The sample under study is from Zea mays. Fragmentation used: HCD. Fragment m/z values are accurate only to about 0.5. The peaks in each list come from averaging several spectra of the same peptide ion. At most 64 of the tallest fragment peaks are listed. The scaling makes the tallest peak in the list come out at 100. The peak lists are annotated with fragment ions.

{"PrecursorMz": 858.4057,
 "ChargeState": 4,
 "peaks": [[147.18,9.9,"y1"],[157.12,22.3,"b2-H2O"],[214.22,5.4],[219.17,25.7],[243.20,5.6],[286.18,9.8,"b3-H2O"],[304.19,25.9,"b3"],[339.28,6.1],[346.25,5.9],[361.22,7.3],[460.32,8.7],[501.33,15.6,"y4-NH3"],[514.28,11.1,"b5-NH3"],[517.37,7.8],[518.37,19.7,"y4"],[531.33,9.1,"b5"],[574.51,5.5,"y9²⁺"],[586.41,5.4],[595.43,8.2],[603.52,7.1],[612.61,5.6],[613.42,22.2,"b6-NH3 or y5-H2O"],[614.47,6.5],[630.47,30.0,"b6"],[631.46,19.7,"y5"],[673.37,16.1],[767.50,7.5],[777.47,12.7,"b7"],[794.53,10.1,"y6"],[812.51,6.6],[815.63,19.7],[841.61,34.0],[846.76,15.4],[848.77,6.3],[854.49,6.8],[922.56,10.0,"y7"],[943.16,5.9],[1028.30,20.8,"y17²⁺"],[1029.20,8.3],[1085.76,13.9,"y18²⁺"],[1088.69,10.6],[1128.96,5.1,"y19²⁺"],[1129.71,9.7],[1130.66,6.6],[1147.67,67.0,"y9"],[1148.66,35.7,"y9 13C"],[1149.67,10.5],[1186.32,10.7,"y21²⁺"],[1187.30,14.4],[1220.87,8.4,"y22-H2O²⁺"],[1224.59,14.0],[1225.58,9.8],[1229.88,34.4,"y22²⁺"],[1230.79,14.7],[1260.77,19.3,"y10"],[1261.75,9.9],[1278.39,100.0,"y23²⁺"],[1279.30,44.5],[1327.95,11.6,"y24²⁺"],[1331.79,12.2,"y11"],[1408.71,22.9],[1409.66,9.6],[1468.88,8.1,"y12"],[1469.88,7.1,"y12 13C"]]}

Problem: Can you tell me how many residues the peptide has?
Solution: 31 residues long.

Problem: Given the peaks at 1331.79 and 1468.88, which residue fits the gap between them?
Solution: Gap 137.09: histidine (H), residue mass 137.06.

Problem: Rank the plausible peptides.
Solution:
* SSEINVM(ox)VPSGGSDGDWVEHALPQQYIHSFK (confidence 99%)

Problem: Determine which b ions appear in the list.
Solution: b3, b5, b6 and b7.